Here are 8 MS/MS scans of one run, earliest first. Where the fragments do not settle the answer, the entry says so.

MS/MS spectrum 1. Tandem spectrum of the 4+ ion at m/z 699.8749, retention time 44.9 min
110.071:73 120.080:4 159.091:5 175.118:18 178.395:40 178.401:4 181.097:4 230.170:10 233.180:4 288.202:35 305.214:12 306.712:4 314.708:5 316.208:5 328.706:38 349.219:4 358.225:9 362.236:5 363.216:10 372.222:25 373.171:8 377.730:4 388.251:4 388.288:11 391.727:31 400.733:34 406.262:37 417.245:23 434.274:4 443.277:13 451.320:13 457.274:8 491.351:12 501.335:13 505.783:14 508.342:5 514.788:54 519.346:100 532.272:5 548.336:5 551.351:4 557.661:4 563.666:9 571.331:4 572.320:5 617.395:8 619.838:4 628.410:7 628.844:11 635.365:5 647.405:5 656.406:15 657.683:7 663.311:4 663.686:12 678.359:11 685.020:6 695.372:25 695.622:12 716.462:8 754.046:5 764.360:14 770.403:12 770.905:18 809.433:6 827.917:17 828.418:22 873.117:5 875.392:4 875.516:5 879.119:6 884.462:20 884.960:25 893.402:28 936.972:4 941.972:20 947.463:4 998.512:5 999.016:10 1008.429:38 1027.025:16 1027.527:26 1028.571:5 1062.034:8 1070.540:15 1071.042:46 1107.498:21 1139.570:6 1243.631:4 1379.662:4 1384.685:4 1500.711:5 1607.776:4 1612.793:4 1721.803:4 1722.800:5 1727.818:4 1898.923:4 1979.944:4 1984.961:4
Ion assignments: 175.12 = y1 +R, 288.20 = y2 +I, 417.25 = y3 +E, 532.27 = y4 +D, 663.31 = y5 +M, 764.36 = y6 +T, 893.40 = y7 +E, 1008.43 = y8 +D, 1107.50 = y9 +V, 770.40 = y10(2+) +K(tmtpro), 827.92 = y11(2+) +D, 884.46 = y12(2+) +I, 941.97 = y13(2+) +D, 998.51 = y14(2+) +L, 1027.03 = y15(2+) +G, 685.02 = y15(3+), 1070.54 = y16(2+) +S, 406.26 = b1 +(tmtpro)-T, 519.35 = b2 +I, 656.41 = b3 +H, 328.71 = b3(2+), 372.22 = b4(2+) +S, 400.73 = b5(2+) +G, 457.27 = b6(2+) +L, 1028.57 = b7 +D, 514.79 = b7(2+), 571.33 = b8(2+) +I, 628.84 = b9(2+) +D, 563.67 = b10(3+) +K(tmtpro), 875.39 = y7-18, 1062.03 = y16-17(2+), 501.34 = b2-18, 363.22 = b4-18(2+), 391.73 = b5-18(2+), 505.78 = b7-18(2+), 619.84 = b9-18(2+), 491.35 = a2, 628.41 = a3, 695.37 = p-17(4+), 373.17 = internal-SGLD, 548.34 = internal-DK(tmtpro), 647.41 = internal-DK(tmtpro)V, 110.07 = H immonium, 305.21 = intact tag, 695.62 = p-17(4+) iso1, 770.91 = y10(2+) iso1, 828.42 = y11(2+) iso1, 884.96 = y12(2+) iso1, 999.02 = y14(2+) iso1, 1027.53 = y15(2+) iso1, 1071.04 = y16(2+) iso1
Top hit: (tmtpro)-TIHSGLDIDK(tmtpro)VDETMDEIR via the M+1 peak
Match probability: 0.99
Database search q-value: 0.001

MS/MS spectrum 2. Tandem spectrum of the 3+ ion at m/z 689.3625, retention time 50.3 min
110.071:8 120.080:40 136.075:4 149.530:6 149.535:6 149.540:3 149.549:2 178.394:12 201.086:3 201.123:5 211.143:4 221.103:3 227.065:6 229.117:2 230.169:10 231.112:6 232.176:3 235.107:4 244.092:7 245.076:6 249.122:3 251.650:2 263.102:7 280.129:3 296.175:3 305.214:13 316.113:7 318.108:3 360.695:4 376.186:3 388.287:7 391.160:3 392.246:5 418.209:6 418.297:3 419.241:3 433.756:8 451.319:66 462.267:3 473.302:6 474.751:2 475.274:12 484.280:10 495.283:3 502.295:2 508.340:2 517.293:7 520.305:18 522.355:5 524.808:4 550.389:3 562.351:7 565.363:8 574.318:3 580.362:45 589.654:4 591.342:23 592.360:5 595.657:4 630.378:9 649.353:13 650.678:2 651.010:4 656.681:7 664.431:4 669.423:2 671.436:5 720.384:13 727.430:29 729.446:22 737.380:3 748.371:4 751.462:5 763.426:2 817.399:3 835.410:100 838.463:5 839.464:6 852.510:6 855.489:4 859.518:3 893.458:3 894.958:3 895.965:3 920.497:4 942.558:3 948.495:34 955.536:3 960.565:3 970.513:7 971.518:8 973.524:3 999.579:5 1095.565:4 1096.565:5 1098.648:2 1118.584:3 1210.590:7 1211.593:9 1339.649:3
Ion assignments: 451.32 = y1 +K(tmtpro), 580.36 = y2 +E, 727.43 = y3 +F, 855.49 = y4 +Q, 970.51 = y5 +D, 392.25 = b1 +(tmtpro)-S, 520.31 = b2 +Q, 591.34 = b3 +A, 720.38 = b4 +E, 835.41 = b5 +D, 948.50 = b6 +L, 1095.57 = b7 +F, 1210.59 = b8 +D, 562.35 = y2-18, 838.46 = y4-17, 419.24 = y4-18(2+), 502.30 = b2-18, 574.32 = b3-17, 817.40 = b5-18, 920.50 = a6, 201.09 = internal-AE, 201.12 = internal-DL-28, 227.07 = internal-ED-18, 229.12 = internal-DL, 235.11 = internal-FD-28, 244.09 = internal-DQ, 245.08 = internal-ED, 263.10 = internal-FD, 316.11 = internal-AED, 376.19 = internal-DLF, 391.16 = internal-FDQ, 120.08 = F immonium, 305.21 = intact tag, 839.46 = y4-17 iso1, 971.52 = y5 iso1, 1096.57 = b7 iso1, 1211.59 = b8 iso1
Top hit: (tmtpro)-SQAEDLFDQFEK(tmtpro) via the M+1 peak
Match probability: 0.99
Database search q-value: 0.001

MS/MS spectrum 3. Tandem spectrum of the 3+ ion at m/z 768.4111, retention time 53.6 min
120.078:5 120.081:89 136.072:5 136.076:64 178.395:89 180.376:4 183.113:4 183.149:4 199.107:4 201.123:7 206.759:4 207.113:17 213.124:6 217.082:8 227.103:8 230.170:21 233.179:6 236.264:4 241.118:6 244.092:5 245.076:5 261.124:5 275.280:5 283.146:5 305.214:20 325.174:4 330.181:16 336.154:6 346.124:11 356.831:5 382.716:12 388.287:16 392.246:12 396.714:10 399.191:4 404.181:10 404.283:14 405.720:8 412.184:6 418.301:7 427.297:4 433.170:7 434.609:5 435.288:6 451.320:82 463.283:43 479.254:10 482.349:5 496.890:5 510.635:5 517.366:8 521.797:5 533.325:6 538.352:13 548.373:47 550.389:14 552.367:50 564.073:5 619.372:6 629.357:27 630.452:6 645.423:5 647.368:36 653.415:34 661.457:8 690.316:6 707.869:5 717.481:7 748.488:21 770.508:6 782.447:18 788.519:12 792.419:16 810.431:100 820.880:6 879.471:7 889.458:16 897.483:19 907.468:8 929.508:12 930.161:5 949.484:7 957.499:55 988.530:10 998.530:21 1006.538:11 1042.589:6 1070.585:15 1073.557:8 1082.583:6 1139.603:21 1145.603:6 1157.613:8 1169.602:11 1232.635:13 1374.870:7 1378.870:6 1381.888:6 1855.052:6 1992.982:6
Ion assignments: 451.32 = y1 +K(tmtpro), 552.37 = y2 +T, 653.42 = y3 +T, 897.48 = y5 +DE, 998.53 = y6 +T, 1145.60 = y7 +F, 1232.64 = y8 +S, 392.25 = b1 +(tmtpro)-S, 463.28 = b2 +A, 647.37 = b4 +PS, 810.43 = b5 +Y, 957.50 = b6 +F, 1070.59 = b7 +I, 1157.61 = b8 +S, 879.47 = y5-18, 629.36 = b4-18, 792.42 = b5-18, 1139.60 = b8-18, 435.29 = a2, 619.37 = a4, 929.51 = a6, 1042.59 = a7, 183.11 = internal-IS-18, 201.12 = internal-IS, 217.08 = internal-TD, 245.08 = internal-DE, 336.15 = internal-SFT, 346.12 = internal-TDE, 120.08 = F immonium, 136.08 = Y immonium, 305.21 = intact tag
Top hit: (tmtpro)-SAPSYFISFTDETTK(tmtpro) via the M+1 peak
Match probability: 0.99
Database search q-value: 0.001

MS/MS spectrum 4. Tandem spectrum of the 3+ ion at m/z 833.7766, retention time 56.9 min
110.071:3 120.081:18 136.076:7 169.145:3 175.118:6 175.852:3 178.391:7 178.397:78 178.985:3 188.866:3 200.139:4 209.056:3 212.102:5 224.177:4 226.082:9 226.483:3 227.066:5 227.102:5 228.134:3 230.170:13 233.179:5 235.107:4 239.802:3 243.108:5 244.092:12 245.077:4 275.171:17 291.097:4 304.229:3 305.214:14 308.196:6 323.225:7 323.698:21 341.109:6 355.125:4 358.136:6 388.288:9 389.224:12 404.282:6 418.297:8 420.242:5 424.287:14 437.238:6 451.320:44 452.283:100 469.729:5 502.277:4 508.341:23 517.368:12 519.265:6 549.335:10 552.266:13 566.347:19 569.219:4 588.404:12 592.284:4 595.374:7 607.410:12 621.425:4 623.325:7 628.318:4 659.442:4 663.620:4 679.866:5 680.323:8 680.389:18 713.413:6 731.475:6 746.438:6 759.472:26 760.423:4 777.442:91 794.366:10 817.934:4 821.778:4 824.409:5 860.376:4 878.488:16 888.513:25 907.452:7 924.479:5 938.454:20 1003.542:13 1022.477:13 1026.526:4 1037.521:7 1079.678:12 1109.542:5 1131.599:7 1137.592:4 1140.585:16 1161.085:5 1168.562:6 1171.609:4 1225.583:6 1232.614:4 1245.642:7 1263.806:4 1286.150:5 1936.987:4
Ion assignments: 451.32 = y1 +K(tmtpro), 566.35 = y2 +D, 680.39 = y3 +N, 777.44 = y4 +P, 389.22 = y4(2+), 878.49 = y5 +T, 1140.59 = y7 +DF, 452.28 = b1 +(tmtpro)-F, 549.34 = b2 +P, 759.47 = b4 +PL, 888.51 = b5 +E, 1003.54 = b6 +D, 1131.60 = b7 +Q, 1245.64 = b8 +N, 760.42 = y4-17, 424.29 = a1, 731.48 = a4, 200.14 = internal-NI-28, 212.10 = internal-PN, 227.07 = internal-ED-18, 228.13 = internal-NI, 243.11 = internal-QN, 244.09 = internal-DQ, 245.08 = internal-ED, 308.20 = internal-PPL, 358.14 = internal-DQN, 437.24 = internal-PPLE, 552.27 = internal-PPLED, 680.32 = internal-PPLEDQ, 120.08 = F immonium, 305.21 = intact tag
Top hit: (tmtpro)-FPPLEDQNIDFTPNDK(tmtpro) via the M+1 peak
Match probability: 0.99
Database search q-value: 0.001

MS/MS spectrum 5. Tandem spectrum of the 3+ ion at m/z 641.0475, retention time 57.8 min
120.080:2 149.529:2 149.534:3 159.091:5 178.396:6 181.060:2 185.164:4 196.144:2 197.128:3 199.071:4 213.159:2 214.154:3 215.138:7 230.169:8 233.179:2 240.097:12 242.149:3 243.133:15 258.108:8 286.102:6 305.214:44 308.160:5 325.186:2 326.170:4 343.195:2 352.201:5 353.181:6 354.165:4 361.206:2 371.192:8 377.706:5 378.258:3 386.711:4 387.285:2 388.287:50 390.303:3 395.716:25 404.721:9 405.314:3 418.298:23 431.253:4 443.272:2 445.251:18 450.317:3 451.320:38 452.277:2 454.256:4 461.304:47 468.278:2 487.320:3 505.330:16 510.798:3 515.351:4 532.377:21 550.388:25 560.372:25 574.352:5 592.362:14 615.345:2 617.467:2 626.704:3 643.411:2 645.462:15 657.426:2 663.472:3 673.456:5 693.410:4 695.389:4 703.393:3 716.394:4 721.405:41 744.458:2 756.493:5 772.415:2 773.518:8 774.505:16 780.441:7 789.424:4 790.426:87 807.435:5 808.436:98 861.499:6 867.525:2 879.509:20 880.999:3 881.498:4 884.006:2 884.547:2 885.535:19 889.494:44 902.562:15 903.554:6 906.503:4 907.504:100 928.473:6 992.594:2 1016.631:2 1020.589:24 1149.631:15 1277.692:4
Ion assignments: 451.32 = y1 +K(tmtpro), 907.50 = y5, 454.26 = y5(2+), 1020.59 = y6 +L, 510.80 = y6(2+), 418.30 = b1 +(tmtpro)-L, 515.35 = b2 +P, 789.42 = y4-17, 889.49 = y5-18, 445.25 = y5-18(2+), 390.30 = a1, 325.19 = internal-QLT-18, 343.20 = internal-QLT, 159.09 = W immonium, 305.21 = intact tag, 790.43 = y4-17 iso1
Top hit: (tmtpro)-LPWAQLTEPEK(tmtpro) via the M+1 peak
Match probability: 0.30

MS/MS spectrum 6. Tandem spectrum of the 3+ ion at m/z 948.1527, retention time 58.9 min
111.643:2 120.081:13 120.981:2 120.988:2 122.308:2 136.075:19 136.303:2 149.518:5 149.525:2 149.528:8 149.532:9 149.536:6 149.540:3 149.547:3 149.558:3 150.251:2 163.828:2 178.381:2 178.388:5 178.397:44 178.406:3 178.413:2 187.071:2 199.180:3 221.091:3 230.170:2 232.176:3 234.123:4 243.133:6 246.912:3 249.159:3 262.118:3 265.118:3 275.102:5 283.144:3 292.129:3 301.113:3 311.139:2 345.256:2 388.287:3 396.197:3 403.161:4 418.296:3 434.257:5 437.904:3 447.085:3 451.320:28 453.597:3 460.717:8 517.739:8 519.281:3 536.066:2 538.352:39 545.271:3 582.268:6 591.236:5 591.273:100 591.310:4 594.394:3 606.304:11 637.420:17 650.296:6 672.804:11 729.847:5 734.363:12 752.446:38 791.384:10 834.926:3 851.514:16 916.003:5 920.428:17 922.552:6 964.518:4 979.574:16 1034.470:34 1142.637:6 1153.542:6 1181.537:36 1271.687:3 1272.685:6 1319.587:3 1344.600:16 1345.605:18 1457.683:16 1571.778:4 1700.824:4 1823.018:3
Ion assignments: 451.32 = y1 +K(tmtpro), 538.35 = y2 +S, 637.42 = y3 +V, 752.45 = y4 +D, 851.51 = y5 +V, 922.55 = y6 +A, 979.57 = y7 +G, 1142.64 = y8 +Y, 1271.69 = y9 +E, 434.26 = b1 +(tmtpro)-E, 606.30 = b3 +GD, 734.36 = b4 +Q, 791.38 = b5 +G, 920.43 = b6 +E, 1034.47 = b7 +N, 1181.54 = b8 +F, 1344.60 = b9 +Y, 1457.68 = b10 +L, 1153.54 = a8, 187.07 = internal-GE, 221.09 = internal-YG, 234.12 = internal-NF-28, 243.13 = internal-IE, 262.12 = internal-NF, 283.14 = internal-FY-28, 292.13 = internal-YGA, 301.11 = internal-GDQ, 311.14 = internal-FY, 519.28 = internal-YLIE, 120.08 = F immonium, 136.08 = Y immonium, 1272.69 = y9 iso1, 1345.61 = b9 iso1
Top hit: (tmtpro)-EGDQGENFYLIEYGAVDVSK(tmtpro) via the M+1 peak
Match probability: 0.99
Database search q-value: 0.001

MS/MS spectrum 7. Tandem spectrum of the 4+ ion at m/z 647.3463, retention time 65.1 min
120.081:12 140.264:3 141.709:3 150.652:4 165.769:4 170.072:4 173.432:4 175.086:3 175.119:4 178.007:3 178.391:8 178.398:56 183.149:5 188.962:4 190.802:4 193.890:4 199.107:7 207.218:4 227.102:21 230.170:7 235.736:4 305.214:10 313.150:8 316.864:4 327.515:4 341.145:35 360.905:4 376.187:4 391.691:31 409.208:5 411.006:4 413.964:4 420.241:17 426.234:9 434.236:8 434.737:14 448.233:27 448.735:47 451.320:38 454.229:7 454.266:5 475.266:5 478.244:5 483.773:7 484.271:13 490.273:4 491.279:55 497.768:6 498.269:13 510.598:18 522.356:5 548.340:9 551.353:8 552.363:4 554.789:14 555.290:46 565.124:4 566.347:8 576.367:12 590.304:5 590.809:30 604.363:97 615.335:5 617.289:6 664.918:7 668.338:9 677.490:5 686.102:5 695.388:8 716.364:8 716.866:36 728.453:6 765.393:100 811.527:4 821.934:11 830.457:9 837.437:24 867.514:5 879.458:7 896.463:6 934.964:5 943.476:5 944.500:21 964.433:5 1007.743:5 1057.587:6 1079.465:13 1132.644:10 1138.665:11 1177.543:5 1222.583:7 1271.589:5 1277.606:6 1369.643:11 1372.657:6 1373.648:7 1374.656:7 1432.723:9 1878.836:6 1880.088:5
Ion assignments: 451.32 = y1 +K(tmtpro), 566.35 = y2 +D, 695.39 = y3 +E, 1222.58 = y8, 668.34 = y9(2+) +L, 1432.72 = y10 +P, 716.87 = y10(2+), 765.39 = y11(2+) +P, 821.93 = y12(2+) +L, 943.48 = y14(2+) +EN, 420.24 = b1 +(tmtpro)-D, 491.28 = b2 +A, 604.36 = b3 +I, 830.46 = b5 +PE, 944.50 = b6 +N, 1057.59 = b7 +L, 548.34 = y2-18, 896.46 = y5-17, 448.74 = y5-17(2+), 934.96 = y14-17(2+), 576.37 = a3, 199.11 = internal-PE-28, 227.10 = internal-PE, 341.15 = internal-PEN, 454.23 = internal-IPEN, 617.29 = internal-PPLTAD(na), 120.08 = F immonium, 305.21 = intact tag
Top hit: (tmtpro)-DAIPENLPPLTADFAEDK(tmtpro) and a sodium ion in place of a proton (+21.982 Da), position not fixed by the fragments
Match probability: 0.90

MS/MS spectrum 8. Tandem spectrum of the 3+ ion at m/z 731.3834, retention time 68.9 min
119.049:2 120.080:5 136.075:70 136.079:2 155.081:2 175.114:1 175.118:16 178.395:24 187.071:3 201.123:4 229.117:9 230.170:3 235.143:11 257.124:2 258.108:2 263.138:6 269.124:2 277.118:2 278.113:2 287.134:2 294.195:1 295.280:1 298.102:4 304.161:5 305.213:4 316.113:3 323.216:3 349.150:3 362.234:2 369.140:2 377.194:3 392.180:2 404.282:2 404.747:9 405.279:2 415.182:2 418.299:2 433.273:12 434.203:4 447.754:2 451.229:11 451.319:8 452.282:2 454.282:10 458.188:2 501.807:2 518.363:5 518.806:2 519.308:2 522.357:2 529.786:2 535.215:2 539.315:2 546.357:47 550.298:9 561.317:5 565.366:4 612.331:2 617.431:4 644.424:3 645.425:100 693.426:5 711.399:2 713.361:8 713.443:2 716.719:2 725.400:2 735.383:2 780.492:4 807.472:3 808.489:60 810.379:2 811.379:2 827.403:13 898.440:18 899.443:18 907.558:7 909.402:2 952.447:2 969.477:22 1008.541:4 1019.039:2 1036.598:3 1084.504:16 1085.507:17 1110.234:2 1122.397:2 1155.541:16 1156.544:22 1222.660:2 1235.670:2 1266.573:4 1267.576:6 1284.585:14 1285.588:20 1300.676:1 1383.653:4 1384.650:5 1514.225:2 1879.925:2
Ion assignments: 175.12 = y1 +R, 304.16 = y2 +E, 451.23 = y3 +F, 550.30 = y4 +V, 713.36 = y5 +Y, 827.40 = y6 +N, 898.44 = y7 +A, 969.48 = y8 +A, 1084.50 = y9 +D, 1155.54 = y10 +A, 1284.59 = y11 +E, 1383.65 = y12 +V, 362.23 = b1 +(tmtpro)-G, 433.27 = b2 +A, 546.36 = b3 +L, 645.43 = b4 +V, 808.49 = b5 +Y, 907.56 = b6 +V, 1036.60 = b7 +E, 1222.66 = b9 +AD, 287.13 = y2-17, 434.20 = y3-17, 810.38 = y6-17, 952.45 = y8-17, 1266.57 = y11-18, 405.28 = a2, 518.36 = a3, 617.43 = a4, 780.49 = a5, 187.07 = internal-AD, 201.12 = internal-VE-28, 229.12 = internal-VE, 235.14 = internal-VY-28, 257.12 = internal-AAN, 258.11 = internal-ADA, 263.14 = internal-VY, 277.12 = internal-FE, 278.11 = internal-NY, 298.10 = internal-EAD-18, 316.11 = internal-EAD, 349.15 = internal-ANY, 392.18 = internal-YVE, 415.18 = internal-VEAD, 120.08 = F immonium, 136.08 = Y immonium, 305.21 = intact tag, 811.38 = y6-17 iso1, 899.44 = y7 iso1, 1085.51 = y9 iso1, 1156.54 = y10 iso1, 1267.58 = y11-18 iso1, 1285.59 = y11 iso1, 1384.65 = y12 iso1
Top hit: (tmtpro)-GALVYVEADAANYVFER via the M+1 peak
Match probability: 0.99
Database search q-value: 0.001

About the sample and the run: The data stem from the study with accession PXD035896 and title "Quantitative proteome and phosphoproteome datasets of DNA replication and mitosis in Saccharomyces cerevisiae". The sample analysed here came from Saccharomyces cerevisiae. The study profiles proteome and phosphoproteome changes during S-phase progression and mitotic arrest in budding yeast. Triplicate cultures were synchronized in G1 with alpha factor and released into fresh medium (harvested at 30 and 40 min, early and late S-phase) or into nocodazole (harvested at 90 min, mitotic arrest). Samples were multiplexed with TMT isobaric tags. Recorded for this sample: strain: W303; material: cells; genotype: wild type; medium: YEPD (yeast extract, peptone, glucose); method: TMT isobaric labelling. Cleavage enzyme: trypsin. Fragmentation was carried out by HCD.